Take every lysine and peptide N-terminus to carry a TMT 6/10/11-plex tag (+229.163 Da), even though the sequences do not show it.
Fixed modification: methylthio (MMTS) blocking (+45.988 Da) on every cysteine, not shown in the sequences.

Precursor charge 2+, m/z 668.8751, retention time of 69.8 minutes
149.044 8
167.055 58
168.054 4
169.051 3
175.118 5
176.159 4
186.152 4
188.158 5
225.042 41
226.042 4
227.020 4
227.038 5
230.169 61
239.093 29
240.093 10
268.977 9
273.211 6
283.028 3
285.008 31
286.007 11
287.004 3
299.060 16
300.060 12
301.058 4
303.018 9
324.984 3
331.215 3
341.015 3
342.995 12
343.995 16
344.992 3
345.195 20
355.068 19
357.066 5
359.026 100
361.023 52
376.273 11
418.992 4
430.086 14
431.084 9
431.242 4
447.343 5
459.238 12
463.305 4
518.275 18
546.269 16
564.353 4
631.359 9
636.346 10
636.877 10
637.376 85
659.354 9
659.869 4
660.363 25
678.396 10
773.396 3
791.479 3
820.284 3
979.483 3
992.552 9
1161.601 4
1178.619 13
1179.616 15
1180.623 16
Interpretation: DNSINTSK (99%)
Modified residues: only the fixed ones | Formula: C50[13C]8H99N13[15N]2O20 | Calculated monoisotopic mass: 1335.7400 Da | Share of listed intensity explained: 24% | Cleavages seen: 7 of 7 | Residues whose order the peaks leave open: none
Fragment ions: [(230.17, "intact tag"), (345.20, "b1"), (376.27, "y1"), (431.24, "a2"), (459.24, "b2"), (463.31, "y2"), (518.28, "a3"), (546.27, "b3"), (564.35, "y3"), (631.36, "a4"), (659.35, "b4"), (659.87, "precursor-H2O++"), (660.36, "precursor-NH3++"), (678.40, "y4"), (773.40, "b5"), (791.48, "y5"), (992.55, "y7")]

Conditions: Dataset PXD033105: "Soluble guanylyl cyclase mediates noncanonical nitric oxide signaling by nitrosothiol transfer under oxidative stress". Species in the dataset: Mus musculus and Rattus norvegicus. Digestion of the proteins employed trypsin. Acquisition instrument: Q Exactive HF.